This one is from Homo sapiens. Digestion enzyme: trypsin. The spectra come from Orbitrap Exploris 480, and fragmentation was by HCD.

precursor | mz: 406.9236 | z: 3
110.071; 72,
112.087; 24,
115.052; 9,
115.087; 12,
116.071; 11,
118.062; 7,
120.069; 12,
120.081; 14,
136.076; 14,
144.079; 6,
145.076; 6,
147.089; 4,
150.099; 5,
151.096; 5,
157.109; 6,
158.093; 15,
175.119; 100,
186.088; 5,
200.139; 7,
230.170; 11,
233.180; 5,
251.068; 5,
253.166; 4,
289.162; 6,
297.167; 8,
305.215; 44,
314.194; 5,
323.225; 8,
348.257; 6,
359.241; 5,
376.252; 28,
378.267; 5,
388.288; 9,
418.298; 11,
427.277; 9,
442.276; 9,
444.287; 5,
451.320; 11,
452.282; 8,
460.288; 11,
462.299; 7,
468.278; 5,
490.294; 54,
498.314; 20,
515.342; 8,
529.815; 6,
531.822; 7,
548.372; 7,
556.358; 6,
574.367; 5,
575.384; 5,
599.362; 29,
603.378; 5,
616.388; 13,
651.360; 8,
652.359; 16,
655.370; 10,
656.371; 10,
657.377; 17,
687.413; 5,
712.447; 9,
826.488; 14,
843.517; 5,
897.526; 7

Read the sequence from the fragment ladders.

The precursor has m/z 406.9236 and charge 3+, which gives a neutral mass of 1217.749 Da.

Here is the y series, read from the C-terminus and starting from water plus a proton (19.018):
y1 175.119: +156.101 = R
y ion 515.342: +340.223 = residues not identified by this step
y ion 616.388: +101.046 = T
y ion 843.517: +227.129 = a gap that fits A + R, or L/I + N, or Q + V (order open)
Mass difference, last y ion to MH+: 375.24 = A with the terminal +304.21

Reading the b ions from the N-terminus, with a proton (1.007) as the start:
b1 376.252: +375.245 = A with the terminal +304.21
b2 490.294: +114.042 = N
b3 603.378: +113.084 = L/I

So far the sequence reads (+304.21)-ANLT<gap 340.223>R, with masses in place of the unread parts. Read L as L or I.

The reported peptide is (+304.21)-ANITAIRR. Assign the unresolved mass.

340.223: AIR, 340.222 by calculation
Its calculated mass is 1217.753 Da, and the precursor gives 1217.749.

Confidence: 0.99
Ions assigned:
| m/z | ion |
|---|---|
| 175.119 | y1 |
| 515.342 | y4 |
| 616.388 | y5 |
| 843.517 | y7 |
| 376.252 | b1 |
| 490.294 | b2 |
| 603.378 | b3 |
| 157.109 | y1-H2O |
| 158.093 | y1-NH3 |
| 314.194 | y2-NH3 |
| 427.277 | y3-NH3 |
| 498.314 | y4-NH3 |
| 599.362 | y5-NH3 |
| 712.447 | y6-NH3 |
| 826.488 | y7-NH3 |
| 348.257 | a1 |
| 462.299 | a2 |
| 575.384 | a3 |
| 442.276 | int TAIR |
| 112.087 | immonium R-NH3 |
| 305.215 | whole tag |